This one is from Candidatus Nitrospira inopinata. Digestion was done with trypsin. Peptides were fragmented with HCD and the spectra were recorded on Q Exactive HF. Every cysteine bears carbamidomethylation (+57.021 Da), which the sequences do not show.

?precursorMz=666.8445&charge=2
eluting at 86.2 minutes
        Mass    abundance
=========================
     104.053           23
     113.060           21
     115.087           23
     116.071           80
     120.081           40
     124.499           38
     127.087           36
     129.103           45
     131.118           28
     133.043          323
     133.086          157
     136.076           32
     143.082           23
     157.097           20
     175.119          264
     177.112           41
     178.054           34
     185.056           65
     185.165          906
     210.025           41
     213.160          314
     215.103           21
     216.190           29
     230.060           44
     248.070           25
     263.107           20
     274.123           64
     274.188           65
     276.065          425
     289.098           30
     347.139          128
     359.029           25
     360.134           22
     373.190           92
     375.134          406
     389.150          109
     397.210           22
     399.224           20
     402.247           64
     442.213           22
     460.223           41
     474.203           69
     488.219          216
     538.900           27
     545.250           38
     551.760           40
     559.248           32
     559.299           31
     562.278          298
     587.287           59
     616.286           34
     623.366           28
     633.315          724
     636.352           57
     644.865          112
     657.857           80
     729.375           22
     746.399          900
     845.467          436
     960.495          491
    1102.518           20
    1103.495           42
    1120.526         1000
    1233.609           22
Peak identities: 175.119 (y1 +R) | 274.188 (y2 +V) | 402.247 (y3 +Q) | 562.278 (y4 +C) | 633.315 (y5 +A) | 746.399 (y6 +L) | 845.467 (y7 +V) | 960.495 (y8 +D) | 1120.526 (y9 +C) | 1233.609 (y10 +I) | 213.160 (b2 +VI) | 373.190 (b3 +C) | 488.219 (b4 +D) | 587.287 (b5 +V) | 545.250 (y4-NH3) | 616.286 (y5-NH3) | 729.375 (y6-NH3) | 1102.518 (y9-H2O) | 1103.495 (y9-NH3) | 551.760 (y9-H2O(2+)) | 185.165 (a2) | 460.223 (a4) | 215.103 (DV internal) | 248.070 (CD-CO internal) | 274.123 (IC internal) | 276.065 (CD internal) | 289.098 (CQ internal) | 360.134 (ACQ internal) | 375.134 (CDV internal) | 389.150 (ICD internal) | 399.224 (DVLA internal) | 133.043 (Imm-C(cam))
Best hit: VICDVLACQVR
Estimated confidence: 99%
Modifications: only the fixed ones | Formula: C55H97N17O17S2 | Error: +4.1 ppm | Source protein: Putative agmatinase 2 (speB, A0A0S4KUT0) | Residues whose order the peaks leave open: none